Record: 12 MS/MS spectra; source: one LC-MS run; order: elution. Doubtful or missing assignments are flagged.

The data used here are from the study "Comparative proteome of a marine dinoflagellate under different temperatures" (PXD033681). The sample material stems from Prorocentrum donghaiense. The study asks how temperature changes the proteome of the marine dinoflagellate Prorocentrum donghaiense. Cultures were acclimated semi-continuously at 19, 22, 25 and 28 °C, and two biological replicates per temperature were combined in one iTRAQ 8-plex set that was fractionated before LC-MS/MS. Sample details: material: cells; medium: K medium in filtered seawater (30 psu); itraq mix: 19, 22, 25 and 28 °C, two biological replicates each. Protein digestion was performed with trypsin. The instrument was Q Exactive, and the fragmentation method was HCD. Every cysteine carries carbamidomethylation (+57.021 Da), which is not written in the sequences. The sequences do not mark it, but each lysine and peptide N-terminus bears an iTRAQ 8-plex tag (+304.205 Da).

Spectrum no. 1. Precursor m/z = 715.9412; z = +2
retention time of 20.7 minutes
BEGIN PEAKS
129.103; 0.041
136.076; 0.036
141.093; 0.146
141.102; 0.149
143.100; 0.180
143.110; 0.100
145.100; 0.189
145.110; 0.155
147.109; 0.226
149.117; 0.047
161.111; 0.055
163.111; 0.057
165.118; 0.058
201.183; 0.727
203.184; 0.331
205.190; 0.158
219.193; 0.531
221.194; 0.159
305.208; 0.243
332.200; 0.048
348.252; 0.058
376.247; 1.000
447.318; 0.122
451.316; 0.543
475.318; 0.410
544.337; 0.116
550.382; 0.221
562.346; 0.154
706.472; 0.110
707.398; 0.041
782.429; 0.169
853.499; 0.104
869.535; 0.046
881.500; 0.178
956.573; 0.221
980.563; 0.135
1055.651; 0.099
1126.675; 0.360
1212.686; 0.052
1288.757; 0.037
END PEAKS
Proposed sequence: AVSYGVVK
Est. probability: 0.99
Error: -5.3 ppm
Annotation: 451.316: y1; 550.382: y2; 706.472: y4; 869.535: y5; 956.573: y6; 376.247: b1; 475.318: b2; 562.346: b3; 782.429: b5; 881.500: b6; 980.563: b7; 544.337: b3-H2O; 707.398: b4-H2O; 348.252: a1; 447.318: a2; 853.499: a6; 136.076: immonium Y; 305.208: tag ion

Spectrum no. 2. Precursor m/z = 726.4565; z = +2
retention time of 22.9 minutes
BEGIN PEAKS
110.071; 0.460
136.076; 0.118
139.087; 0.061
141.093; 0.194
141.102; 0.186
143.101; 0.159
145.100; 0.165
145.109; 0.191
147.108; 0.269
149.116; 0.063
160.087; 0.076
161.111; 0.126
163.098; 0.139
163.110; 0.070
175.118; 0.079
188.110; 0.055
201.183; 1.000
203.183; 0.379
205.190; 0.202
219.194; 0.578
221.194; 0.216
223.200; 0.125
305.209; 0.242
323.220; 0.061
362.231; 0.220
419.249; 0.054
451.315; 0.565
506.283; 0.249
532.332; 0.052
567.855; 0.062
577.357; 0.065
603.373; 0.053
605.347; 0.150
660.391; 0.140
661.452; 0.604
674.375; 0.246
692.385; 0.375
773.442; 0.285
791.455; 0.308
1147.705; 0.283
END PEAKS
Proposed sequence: GGSVSVPLK
Est. probability: 0.95
Error: +1.1 ppm
Annotation: 451.315: y1; 661.452: y3; 362.231: b1; 419.249: b2; 506.283: b3; 605.347: b4; 692.385: b5; 791.455: b6; 674.375: b5-H2O; 773.442: b6-H2O; 577.357: a4; 305.209: tag ion

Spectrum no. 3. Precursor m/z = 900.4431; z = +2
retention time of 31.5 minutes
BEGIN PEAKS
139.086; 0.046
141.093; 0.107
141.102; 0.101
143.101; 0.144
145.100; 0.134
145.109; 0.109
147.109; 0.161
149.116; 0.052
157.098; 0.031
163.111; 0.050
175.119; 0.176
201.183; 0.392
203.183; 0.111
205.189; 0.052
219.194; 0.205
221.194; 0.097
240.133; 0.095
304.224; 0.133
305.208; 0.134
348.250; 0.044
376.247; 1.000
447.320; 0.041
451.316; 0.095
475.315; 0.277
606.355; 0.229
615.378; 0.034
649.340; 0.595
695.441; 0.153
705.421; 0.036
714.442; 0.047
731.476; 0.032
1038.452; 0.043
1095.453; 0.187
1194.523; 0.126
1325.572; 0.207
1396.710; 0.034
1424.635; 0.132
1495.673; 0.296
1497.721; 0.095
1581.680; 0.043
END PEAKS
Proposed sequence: AVMVGNCDGFVGNR
Est. probability: 0.98
Error: -2.5 ppm
Annotation: 175.119: y1; 649.340: y6; 1038.452: y9; 1095.453: y10; 1194.523: y11; 1325.572: y12; 1424.635: y13; 376.247: b1; 475.315: b2; 606.355: b3; 705.421: b4; 348.250: a1; 447.320: a2; 157.098: int(VG)

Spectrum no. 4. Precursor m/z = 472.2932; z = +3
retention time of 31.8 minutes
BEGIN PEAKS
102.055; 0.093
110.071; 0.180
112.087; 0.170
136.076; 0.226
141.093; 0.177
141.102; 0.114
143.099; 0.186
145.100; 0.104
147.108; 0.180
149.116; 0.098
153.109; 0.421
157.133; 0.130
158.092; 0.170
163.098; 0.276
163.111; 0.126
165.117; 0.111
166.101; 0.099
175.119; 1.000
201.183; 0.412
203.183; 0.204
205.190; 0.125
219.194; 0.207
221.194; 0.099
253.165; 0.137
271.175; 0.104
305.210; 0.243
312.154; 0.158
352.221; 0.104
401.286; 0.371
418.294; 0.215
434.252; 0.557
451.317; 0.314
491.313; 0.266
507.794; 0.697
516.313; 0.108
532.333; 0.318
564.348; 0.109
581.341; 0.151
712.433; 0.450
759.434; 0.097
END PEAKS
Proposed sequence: ELRPVDIIR
Est. probability: 0.95
Error: -2.3 ppm
Annotation: 175.119: y1; 401.286: y3; 516.313: y4; 712.433: y6; 491.313: y8++; 434.252: b1; 352.221: b3++; 507.794: b6++; 158.092: y1-NH3; 271.175: y2-NH3; 312.154: int(PVD); 102.055: immonium E; 112.087: immonium R-NH3; 305.210: tag ion

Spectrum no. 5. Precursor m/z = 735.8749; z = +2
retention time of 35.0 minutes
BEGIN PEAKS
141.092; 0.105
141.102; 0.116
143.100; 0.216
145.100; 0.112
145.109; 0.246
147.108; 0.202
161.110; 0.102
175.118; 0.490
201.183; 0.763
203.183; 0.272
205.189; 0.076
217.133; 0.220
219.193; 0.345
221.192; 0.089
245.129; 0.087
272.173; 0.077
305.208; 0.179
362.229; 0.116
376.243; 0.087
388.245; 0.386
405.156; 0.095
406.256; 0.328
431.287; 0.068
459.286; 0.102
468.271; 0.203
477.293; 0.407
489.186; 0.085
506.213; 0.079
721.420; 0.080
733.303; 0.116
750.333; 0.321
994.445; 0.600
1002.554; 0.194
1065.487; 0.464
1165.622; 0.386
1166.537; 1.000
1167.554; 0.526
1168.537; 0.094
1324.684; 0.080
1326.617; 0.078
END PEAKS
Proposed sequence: TAPFPFCGNR
Est. probability: 0.85
Could also be: none of these, probability 0.15
Error: -2.7 ppm
Annotation: 175.118: y1; 506.213: y4; 750.333: y6; 994.445: y8; 1065.487: y9; 406.256: b1; 477.293: b2; 721.420: b4; 489.186: y4-NH3; 733.303: y6-NH3; 459.286: b2-H2O; 405.156: int(PFC); 305.208: tag ion

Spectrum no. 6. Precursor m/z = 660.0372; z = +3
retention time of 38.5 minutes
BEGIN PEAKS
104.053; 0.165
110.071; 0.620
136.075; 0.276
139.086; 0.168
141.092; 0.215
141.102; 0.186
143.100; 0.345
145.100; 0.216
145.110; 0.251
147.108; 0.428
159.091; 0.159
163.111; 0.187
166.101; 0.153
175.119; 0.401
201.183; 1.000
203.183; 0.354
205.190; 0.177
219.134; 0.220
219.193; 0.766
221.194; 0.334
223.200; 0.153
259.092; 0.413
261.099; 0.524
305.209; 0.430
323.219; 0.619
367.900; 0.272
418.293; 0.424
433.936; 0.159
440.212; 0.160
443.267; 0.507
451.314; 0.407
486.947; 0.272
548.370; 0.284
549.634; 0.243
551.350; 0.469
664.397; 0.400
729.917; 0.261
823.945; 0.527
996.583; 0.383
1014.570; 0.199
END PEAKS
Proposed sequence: IHKNPEMMGILS
Est. probability: 0.85
Could also be: none of these, probability 0.15
Error: -5.2 ppm
Annotation: 219.134: y2; 418.293: b1; 551.350: b4++; 664.397: b6++; 729.917: b7++; 823.945: b9++; 104.053: immonium M; 110.071: immonium H; 305.209: tag ion

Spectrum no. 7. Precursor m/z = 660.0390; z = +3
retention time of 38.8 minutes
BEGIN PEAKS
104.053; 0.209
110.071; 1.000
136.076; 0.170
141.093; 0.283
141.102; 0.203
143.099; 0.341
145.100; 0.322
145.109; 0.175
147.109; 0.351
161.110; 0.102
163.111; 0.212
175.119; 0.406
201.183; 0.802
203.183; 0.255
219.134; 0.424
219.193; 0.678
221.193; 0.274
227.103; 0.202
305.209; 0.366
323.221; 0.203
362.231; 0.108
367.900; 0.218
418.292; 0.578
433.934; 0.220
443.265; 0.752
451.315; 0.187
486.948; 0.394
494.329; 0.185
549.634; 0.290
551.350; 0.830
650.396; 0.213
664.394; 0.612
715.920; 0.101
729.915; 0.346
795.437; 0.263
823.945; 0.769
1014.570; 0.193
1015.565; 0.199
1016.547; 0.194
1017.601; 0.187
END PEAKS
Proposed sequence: IHKNPEMMGILS
Est. probability: 0.98
Error: -2.5 ppm
Annotation: 219.134: y2; 418.292: b1; 494.329: b3++; 551.350: b4++; 664.394: b6++; 729.915: b7++; 795.437: b8++; 823.945: b9++; 104.053: immonium M; 110.071: immonium H; 305.209: tag ion

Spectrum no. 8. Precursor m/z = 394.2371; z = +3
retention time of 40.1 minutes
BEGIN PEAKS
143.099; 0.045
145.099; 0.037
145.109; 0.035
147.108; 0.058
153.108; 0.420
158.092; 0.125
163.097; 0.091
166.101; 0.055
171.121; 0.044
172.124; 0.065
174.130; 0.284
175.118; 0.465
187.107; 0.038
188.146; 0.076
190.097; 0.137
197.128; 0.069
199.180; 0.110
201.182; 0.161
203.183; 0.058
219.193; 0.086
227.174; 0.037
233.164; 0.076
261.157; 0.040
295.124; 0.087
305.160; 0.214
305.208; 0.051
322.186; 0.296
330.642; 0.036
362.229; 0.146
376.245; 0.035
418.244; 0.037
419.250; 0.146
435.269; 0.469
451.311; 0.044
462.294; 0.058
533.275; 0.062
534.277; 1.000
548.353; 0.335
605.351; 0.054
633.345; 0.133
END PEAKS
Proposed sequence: GGDVLIFR
Est. probability: 0.99
Error: -2.0 ppm
Annotation: 175.118: y1; 322.186: y2; 435.269: y3; 548.353: y4; 362.229: b1; 419.250: b2; 534.277: b3; 633.345: b4; 158.092: y1-NH3; 305.160: y2-NH3; 418.244: y3-NH3; 605.351: a4; 199.180: int(LI-CO); 227.174: int(LI); 233.164: int(IF-CO); 261.157: int(IF); 305.208: tag ion

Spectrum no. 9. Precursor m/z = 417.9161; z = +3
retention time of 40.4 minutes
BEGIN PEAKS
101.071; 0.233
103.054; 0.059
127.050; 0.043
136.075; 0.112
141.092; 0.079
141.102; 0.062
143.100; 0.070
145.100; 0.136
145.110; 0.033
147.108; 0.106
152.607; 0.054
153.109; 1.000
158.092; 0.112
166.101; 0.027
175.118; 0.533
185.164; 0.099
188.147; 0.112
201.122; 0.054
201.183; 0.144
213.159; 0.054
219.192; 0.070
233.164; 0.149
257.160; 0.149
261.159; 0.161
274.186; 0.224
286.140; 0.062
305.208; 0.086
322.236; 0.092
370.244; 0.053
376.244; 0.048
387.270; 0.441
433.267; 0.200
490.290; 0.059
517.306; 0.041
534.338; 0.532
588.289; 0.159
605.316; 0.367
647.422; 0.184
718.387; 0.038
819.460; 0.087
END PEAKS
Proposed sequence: QGDLFLVR
Est. probability: 0.99
Error: -2.0 ppm
Annotation: 175.118: y1; 274.186: y2; 387.270: y3; 534.338: y4; 647.422: y5; 433.267: b1; 490.290: b2; 605.316: b3; 158.092: y1-NH3; 257.160: y2-NH3; 370.244: y3-NH3; 517.306: y4-NH3; 588.289: b3-NH3; 185.164: int(LV-CO); 213.159: int(LV); 233.164: int(LF-CO); 261.159: int(LF); 286.140: int(GDL); 101.071: immonium Q

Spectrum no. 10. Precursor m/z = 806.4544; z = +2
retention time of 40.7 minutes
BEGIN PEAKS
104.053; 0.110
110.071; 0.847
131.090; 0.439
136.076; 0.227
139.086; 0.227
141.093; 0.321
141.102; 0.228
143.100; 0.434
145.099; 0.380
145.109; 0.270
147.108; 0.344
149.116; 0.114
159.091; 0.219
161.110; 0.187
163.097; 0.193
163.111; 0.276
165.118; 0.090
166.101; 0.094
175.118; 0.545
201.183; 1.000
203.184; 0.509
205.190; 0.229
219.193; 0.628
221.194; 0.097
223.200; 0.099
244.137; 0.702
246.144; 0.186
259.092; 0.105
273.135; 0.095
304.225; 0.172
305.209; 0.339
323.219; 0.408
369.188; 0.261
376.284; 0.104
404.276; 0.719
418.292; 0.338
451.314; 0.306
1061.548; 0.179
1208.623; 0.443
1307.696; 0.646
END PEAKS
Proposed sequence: VFSTSTVSLPNR
Est. probability: 0.65
Could also be: none of these, probability 0.35
Annotation: 175.118: y1; 1061.548: y10; 1208.623: y11; 404.276: b1; 369.188: y3-NH3; 376.284: a1

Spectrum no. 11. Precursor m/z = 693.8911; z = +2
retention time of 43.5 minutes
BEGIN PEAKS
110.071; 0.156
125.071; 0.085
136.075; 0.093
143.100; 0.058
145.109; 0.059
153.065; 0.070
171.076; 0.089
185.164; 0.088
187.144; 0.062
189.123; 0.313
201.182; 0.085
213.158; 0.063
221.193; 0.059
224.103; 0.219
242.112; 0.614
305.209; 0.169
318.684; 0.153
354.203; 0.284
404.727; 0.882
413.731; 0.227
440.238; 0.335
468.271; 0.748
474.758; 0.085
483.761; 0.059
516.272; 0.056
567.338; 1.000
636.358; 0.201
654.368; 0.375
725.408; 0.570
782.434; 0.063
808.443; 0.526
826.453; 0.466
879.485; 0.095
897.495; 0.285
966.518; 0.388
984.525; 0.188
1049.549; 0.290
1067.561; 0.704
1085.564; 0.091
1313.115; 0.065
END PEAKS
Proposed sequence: YVSATASTLVA
Est. probability: 0.99
Error: -2.3 ppm
Annotation: 189.123: y2; 468.271: b1; 567.338: b2; 654.368: b3; 725.408: b4; 826.453: b5; 897.495: b6; 984.525: b7; 1085.564: b8; 636.358: b3-H2O; 808.443: b5-H2O; 879.485: b6-H2O; 966.518: b7-H2O; 1067.561: b8-H2O; 185.164: int(LV-CO); 213.158: int(LV); 136.075: immonium Y; 305.209: tag ion

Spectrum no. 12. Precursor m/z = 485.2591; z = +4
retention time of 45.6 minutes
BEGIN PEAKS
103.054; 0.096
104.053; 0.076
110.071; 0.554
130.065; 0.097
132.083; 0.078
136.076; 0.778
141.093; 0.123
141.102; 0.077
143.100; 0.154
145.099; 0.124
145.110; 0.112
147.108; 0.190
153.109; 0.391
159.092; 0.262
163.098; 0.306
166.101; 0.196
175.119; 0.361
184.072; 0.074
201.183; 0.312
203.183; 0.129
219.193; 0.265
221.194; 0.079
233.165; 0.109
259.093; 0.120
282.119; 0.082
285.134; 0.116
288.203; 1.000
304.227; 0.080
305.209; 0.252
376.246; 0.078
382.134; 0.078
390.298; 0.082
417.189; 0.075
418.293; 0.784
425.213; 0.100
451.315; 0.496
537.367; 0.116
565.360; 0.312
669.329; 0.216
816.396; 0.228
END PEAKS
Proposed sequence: LFIYGSHFHEDIR
Est. probability: 0.80
Could also be: none of these, probability 0.20
Annotation: 175.119: y1; 288.203: y2; 669.329: y5; 816.396: y6; 418.293: b1; 565.360: b2; 390.298: a1; 537.367: a2; 282.119: int(GSH); 285.134: int(HF); 382.134: int(HED); 110.071: immonium H; 136.076: immonium Y; 305.209: tag ion